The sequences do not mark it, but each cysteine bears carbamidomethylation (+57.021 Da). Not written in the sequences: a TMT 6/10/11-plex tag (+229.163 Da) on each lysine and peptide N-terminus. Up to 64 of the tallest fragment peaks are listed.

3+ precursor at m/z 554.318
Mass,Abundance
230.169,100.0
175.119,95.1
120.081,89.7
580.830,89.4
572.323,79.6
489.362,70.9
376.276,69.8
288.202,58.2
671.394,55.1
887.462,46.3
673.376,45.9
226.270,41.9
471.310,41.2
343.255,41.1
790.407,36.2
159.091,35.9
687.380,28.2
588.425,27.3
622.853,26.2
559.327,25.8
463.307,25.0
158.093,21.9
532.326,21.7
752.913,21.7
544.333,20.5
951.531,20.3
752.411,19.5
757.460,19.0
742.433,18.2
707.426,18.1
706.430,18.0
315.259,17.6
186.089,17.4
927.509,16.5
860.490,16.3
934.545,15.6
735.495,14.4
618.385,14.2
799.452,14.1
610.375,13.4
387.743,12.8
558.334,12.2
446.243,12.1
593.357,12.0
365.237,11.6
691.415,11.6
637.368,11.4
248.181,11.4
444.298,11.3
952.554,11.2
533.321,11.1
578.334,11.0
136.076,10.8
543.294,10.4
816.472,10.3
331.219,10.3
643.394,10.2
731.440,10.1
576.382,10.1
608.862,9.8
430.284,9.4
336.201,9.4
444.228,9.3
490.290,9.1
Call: LQFRPPFEEIR
Confidence: secure, 99%
Competing matches: none close
Elemental formula: C75[13C]4H122N19[15N]O19; Calculated monoisotopic mass: 1659.9300 Da; Matched intensity: 39%; Cleavages seen: 9 of 10; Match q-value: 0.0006; Protein match: Cytoplasmic dynein 2 heavy chain 1 (DYNC2H1, Q8NCM8); Precursor neutral mass: 1659.932 Da
Identified fragments: 120.081: immonium F; 158.093: y1-NH3; 175.119: y1; 230.169: whole tag; 288.202: y2; 315.259: a1; 343.255: b1; 387.743: b4(2+); 444.228: y7(2+); 471.310: b2; 558.334: b7(2+); 618.385: b3; 622.853: b8(2+); 687.380: b9(2+); 757.460: b4-NH3; 790.407: y6; 887.462: y7

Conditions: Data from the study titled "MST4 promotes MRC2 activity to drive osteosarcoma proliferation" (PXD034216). Sample origin: Homo sapiens. Digestion of the proteins employed trypsin. Instrument: Orbitrap Fusion; fragmentation: HCD.